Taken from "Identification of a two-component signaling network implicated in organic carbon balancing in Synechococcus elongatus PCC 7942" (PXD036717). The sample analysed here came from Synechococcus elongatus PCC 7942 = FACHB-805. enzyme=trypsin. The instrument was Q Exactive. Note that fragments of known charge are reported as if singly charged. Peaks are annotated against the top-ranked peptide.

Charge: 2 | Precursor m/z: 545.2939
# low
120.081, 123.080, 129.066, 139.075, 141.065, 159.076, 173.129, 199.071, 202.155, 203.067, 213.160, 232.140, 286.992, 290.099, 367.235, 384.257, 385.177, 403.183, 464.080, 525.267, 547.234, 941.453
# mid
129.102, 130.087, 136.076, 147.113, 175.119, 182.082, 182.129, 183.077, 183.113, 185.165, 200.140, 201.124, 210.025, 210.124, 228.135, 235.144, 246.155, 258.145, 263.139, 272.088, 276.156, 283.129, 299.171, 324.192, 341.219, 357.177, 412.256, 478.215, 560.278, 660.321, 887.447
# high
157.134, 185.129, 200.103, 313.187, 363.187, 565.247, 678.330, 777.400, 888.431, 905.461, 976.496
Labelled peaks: y1-H2O (129.102) | y1-NH3 (130.087) | y1 (147.113) | a2 (157.134) | int(LS-CO) (173.129) | int(LS-H2O) (183.113) | b2 (185.129) | int(VL-CO) (185.165) | int(AQ) (200.103) | int(QV-CO) (200.140) | int(LS) (201.124) | int(SD) (203.067) | int(VL) (213.160) | int(QV) (228.135) | y2-H2O (258.145) | int(SDS-H2O) (272.088) | y2 (276.156) | y5++ (283.129) | int(SDS) (290.099) | int(AQV) (299.171) | b3 (313.187) | int(QVL) (341.219) | y3 (363.187) | int(LSDS) (403.183) | b4 (412.256) | y4 (478.215) | y5-H2O (547.234) | y5 (565.247) | y6-H2O (660.321) | y6 (678.330) | y7 (777.400) | y8-H2O (887.447) | y8-NH3 (888.431) | y8 (905.461) | y9 (976.496)
Proposed peptides: {"IAQVLSDSEK": "99%"}
PTMs: none | Chemical formula: C46H80N12O18 | Calculated monoisotopic mass: 1088.5714 Da | Error: +1.7 ppm | Intensity explained: 83% | Protein: Allophycocyanin alpha-B chain (syc1273_d, P11390) | Measured neutral mass: 1088.573 Da